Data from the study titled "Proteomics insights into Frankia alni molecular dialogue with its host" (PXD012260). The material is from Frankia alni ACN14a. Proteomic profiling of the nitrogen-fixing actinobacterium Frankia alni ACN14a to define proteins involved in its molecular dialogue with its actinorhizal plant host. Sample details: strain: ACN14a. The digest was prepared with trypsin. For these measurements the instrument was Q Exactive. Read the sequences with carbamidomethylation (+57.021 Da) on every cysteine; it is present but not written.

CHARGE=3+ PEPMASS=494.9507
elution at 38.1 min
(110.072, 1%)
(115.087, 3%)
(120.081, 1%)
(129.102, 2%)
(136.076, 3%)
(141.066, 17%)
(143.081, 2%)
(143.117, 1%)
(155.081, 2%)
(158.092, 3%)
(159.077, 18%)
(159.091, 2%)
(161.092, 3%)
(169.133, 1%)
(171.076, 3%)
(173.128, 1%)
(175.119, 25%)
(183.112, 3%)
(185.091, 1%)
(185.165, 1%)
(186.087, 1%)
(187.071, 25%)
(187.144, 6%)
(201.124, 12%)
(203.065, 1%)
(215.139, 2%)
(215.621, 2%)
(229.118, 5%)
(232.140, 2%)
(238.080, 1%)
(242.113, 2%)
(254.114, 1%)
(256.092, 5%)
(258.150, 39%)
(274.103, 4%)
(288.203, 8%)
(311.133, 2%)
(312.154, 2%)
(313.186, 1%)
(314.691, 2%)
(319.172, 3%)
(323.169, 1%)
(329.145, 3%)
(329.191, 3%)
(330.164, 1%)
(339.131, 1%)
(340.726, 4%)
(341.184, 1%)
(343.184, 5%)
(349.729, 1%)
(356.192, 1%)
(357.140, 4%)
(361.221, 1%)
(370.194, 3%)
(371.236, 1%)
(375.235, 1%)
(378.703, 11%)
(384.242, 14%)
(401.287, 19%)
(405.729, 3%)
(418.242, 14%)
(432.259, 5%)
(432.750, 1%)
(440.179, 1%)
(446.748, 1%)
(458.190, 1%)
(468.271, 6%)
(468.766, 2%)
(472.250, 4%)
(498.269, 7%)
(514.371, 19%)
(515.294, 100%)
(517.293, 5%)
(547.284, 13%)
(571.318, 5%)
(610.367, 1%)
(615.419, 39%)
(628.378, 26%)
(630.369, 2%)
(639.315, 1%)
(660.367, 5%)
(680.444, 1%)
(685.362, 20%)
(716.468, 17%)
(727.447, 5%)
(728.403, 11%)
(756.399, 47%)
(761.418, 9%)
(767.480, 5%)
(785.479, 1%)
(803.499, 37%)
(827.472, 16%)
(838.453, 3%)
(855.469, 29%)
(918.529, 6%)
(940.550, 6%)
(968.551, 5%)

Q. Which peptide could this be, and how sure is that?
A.
1. DRVTVNAVLPGSVR (confidence 99%)

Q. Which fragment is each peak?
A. PG internal at 155.08; y1-NH3 at 158.09; VT-CO internal at 173.13; y1 at 175.12; VT-H2O internal at 183.11; NA internal at 186.09; VT internal at 201.12; PGS internal at 242.11; y5++ at 258.15; y6++ at 314.69; PGSV internal at 341.18; b6++ at 343.18; y3 at 361.22; b7-NH3++ at 370.19; b7++ at 378.70; y4 at 418.24; b4 at 472.25; y5-NH3 at 498.27; y5 at 515.29; b5 at 571.32; y6-H2O at 610.37; y6 at 628.38; b6 at 685.36; y7 at 727.45; a7 at 728.40; b7 at 756.40; a8 at 827.47; b8 at 855.47; b9 at 968.55
Probable second peptide in the scan: ADSTTLLIR (2+), giving b2 at 187.07; b3 at 274.10; y2 at 288.20; y3 at 401.29; y4 at 514.37; y5 at 615.42; y6 at 716.47; y7 at 803.50; y8 at 918.53